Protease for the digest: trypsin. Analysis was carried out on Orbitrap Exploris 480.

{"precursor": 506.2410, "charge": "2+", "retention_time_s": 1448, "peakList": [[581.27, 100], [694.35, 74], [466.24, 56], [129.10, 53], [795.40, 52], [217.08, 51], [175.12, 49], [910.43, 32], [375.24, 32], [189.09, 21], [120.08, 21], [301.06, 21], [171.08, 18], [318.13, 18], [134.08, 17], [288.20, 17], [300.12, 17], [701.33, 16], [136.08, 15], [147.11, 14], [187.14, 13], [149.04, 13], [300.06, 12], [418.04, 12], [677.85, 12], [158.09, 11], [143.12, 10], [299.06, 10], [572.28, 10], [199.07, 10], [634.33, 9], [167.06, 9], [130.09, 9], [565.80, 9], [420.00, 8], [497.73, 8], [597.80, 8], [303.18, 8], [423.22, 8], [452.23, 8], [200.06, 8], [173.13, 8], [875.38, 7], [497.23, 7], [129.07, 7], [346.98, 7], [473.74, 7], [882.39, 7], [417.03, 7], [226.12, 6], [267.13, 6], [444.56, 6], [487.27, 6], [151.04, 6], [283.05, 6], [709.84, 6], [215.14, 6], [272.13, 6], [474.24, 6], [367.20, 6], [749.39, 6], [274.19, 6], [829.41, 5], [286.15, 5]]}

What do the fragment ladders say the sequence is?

From precursor m/z 506.2410 and charge 2+, the neutral mass comes to 1010.467 Da.

Start at 19.018 (water plus a proton) and follow the y series from the C-terminus:
y1 175.12: +156.10 = R
y2 303.18: +128.06 = Q
y3 466.24: +163.06 = Y
y4 581.27: +115.03 = D
y5 694.35: +113.08 = L/I
y6 795.40: +101.05 = T
y7 910.43: +115.03 = possibly D
MH+ - last y ion: 101.04 = T

Take a proton (1.007) as the start and read the b series from the N-terminus:
b2 217.08: +216.07 = a mass that would fit D + T, or E + S
b3 318.13: +101.05 = T

So far the sequence reads T[115.03]TLDYQR, with masses in place of the unread parts. Mass does not tell L from I, so L stands for either.

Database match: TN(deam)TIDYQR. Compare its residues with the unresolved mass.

- N(deam): calculated 115.027, observed 115.03
Whole peptide: calculated 1010.467 Da, measured 1010.467.

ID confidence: firm
Annotation:
y1 175.12
y2 303.18
y3 466.24
y4 581.27
y5 694.35
y6 795.40
y7 910.43
b2 217.08
b3 318.13
y1-NH3 158.09
y2-NH3 286.15
b2-H2O 199.07
b2-NH3 200.06
b3-H2O 300.12
a2 189.09
parent-H2O²⁺ 497.23
parent-NH3²⁺ 497.73
int(TI-CO) 187.14
int(TI) 215.14
Y immonium 136.08